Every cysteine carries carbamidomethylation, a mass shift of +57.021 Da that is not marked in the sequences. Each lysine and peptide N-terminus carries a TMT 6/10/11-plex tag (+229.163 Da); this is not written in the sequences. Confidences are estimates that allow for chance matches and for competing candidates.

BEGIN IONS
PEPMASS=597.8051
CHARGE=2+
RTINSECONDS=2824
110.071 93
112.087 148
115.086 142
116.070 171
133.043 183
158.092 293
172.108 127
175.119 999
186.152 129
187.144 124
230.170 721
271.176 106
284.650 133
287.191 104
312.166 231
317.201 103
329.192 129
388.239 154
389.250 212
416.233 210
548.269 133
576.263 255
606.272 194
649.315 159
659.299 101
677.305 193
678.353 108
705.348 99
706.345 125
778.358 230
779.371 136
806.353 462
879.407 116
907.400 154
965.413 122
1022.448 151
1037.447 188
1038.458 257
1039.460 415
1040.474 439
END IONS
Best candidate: GECTETLR 99%
Modified residues: only the fixed ones
Formula: C45[13C]4H84N13[15N]O18S
Theoretical neutral mass: 1193.5913 Da
Intensity explained: 59%
Observed mass: 1193.596 Da
Order taken from the database: none
Labelled peaks: {"y1": 175.119, "y3": 389.250, "y6": 779.371, "b1": 287.191, "b2": 416.233, "b3": 576.263, "b4": 677.305, "b5": 806.353, "b6": 907.400, "y1-NH3": 158.092, "y2-NH3": 271.176, "b4-H2O": 659.299, "a2": 388.239, "a3": 548.269, "a4": 649.315, "a5": 778.358, "a6": 879.407, "immonium R-NH3": 112.087, "immonium C(cam)": 133.043, "intact tag": 230.170}

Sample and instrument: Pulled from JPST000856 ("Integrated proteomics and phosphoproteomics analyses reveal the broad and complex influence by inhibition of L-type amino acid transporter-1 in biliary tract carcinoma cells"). The biological material was derived from Homo sapiens. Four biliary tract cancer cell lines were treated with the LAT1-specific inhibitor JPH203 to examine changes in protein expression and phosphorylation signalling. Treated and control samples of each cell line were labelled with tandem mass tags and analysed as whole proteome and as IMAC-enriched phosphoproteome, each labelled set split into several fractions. Recorded for this sample: strain: HuCCT1; material: biliary tract cancer cells; extract: whole proteome. Digestion of the proteins employed trypsin. Spectra from Q Exactive.